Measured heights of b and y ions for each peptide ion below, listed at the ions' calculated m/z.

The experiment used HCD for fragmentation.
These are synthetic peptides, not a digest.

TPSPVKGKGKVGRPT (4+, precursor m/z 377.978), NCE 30
1) 120.066:10 y1
2) 199.108:60 b2
3) 217.118:60 y2
4) 265.158:20 y5++
5) 300.519:20 y9+++
6) 329.206:30 y6++
7) 343.217:20 y10+++
8) 357.716:50 y7++
9) 376.240:20 y11+++
10) 383.193:20 b4
11) 408.591:780 y12+++
12) 421.764:30 y8++
13) 430.241:350 y4
14) 431.598:70 b13+++
15) 437.602:560 y13+++
16) 450.275:310 y9++
17) 463.949:50 b14+++
18) 469.953:350 y14+++
19) 514.322:590 y10++
20) 529.309:260 y5
21) 563.856:280 y11++
22) 568.843:20 b12++
23) 612.383:1000 y12++
24) 646.893:40 b13++
25) 655.899:390 y13++
26) 657.404:50 y6
27) 714.426:190 y7
28) 842.521:20 y8
29) 899.542:150 y9
30) 1027.637:30 y10

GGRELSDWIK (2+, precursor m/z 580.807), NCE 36
1) 147.113:240 y1
2) 260.197:90 y2
3) 271.151:30 b3
4) 358.172:20 b7++
5) 400.194:20 b4
6) 446.276:40 y3
7) 451.212:20 b8++
8) 513.278:30 b5
9) 600.310:30 b6
10) 648.335:10 y5
11) 715.337:1000 b7
12) 890.462:10 y7
13) 901.416:420 b8
14) 1014.500:90 b9

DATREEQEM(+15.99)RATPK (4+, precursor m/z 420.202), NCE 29
1) 147.113:60 y1
2) 187.071:190 b2
3) 244.166:240 y2
4) 360.197:130 y6++
5) 424.718:120 y7++
6) 464.230:80 y11+++
7) 488.748:110 y8++
8) 497.912:1000 y12+++
9) 521.591:220 y13+++
10) 553.269:20 y9++
11) 617.790:40 y10++
12) 717.818:20 b12++

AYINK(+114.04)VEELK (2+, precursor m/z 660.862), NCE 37
1) 147.113:390 y1
2) 235.108:850 b2
3) 260.197:420 y2
4) 348.192:70 b3
5) 389.239:150 y3
6) 430.248:50 y6++
7) 518.282:560 y4
8) 543.811:50 y8++
9) 617.350:690 y5
10) 704.373:60 b5
11) 859.488:440 y6
12) 973.531:1000 y7
13) 1086.615:460 y8